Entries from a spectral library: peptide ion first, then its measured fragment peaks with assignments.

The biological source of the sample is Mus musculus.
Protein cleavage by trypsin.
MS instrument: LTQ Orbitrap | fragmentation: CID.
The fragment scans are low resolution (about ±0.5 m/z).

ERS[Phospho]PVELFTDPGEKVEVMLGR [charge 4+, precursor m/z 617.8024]
232.10 102 y2
302.36 57
345.30 173 y3
397.39 102 b7-H3PO4^2+
405.78 81 y11^3+
446.13 52 b7^2+
470.66 77 b8-H3PO4^2+
476.25 258 y4
477.31 93 y4 isotope
519.72 169 b8^2+
520.76 47
526.80 83 y14^3+
541.51 44
561.24 58
564.51 77 y15^3+
570.30 107 b9^2+
575.34 223 y5
576.42 49 y5 isotope
582.37 92
583.35 65
603.97 103
604.91 48
606.54 113
607.95 808 y11^2+
609.07 999
626.07 93
627.66 55
631.41 109 b5-H2O
632.10 61
659.02 127
665.21 247 y12^2+ or b17^3+
666.00 66
702.86 163
703.90 63
704.55 81 y6
708.82 105 b18^3+
715.90 494 y13^2+
732.24 62
733.07 61
734.05 53
739.85 96
740.53 341 b19-H2O^3+
741.58 68
746.50 134 b19^3+
760.17 164
778.39 77 b6
789.34 248 y14^2+
789.96 108
790.59 96
833.44 178 b14^2+
845.96 91 y15^2+
846.68 48
861.66 52
870.85 94
873.33 103 b7-H2O
874.00 98 b15-H2O^2+
882.80 61 b15^2+
891.34 56 b7
938.59 333 b16-H2O^2+
947.35 221 b16^2+
947.97 62
987.92 54
996.91 95 b17^2+
1236.43 44
P(correct): 99%

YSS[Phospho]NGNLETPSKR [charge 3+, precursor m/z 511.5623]
178.16 57
223.08 82 a2
233.16 70 b2-H2O
244.09 66
251.11 114 b2
294.64 223 y5^2+
344.00 59
383.70 115
390.05 236 y3 or a3
395.67 580
397.85 82
418.13 54 b3
454.58 54
458.15 109
462.10 878
462.90 365
464.08 59
466.91 189
467.73 126
472.99 999 y8^2+
473.68 306
478.87 835 precursor-H3PO4^3+
479.63 401
486.37 74
487.36 166 y4
488.64 114
489.29 63
492.29 52 y9-H2O^2+
493.08 83
494.32 77
496.67 140
499.74 603
501.03 236
501.98 102
502.99 73
549.54 119
558.52 260 y10^2+
567.20 62
575.59 143
584.14 341
584.81 139
587.02 51
588.25 118 y5
592.91 827 y11-H3PO4^2+
594.04 160
606.83 117 b11-H2O^2+
619.18 133
631.83 84
633.12 202
636.32 513 y12-H3PO4^2+
637.02 303
641.71 888 y11^2+
642.58 217
645.61 169
659.45 55
666.41 84
676.48 60 y12-H2O^2+
679.39 62
685.26 218 y12^2+ or b6-H2O
686.06 130
690.75 77
703.56 60
717.30 66 y6
829.22 107
P(correct): 98%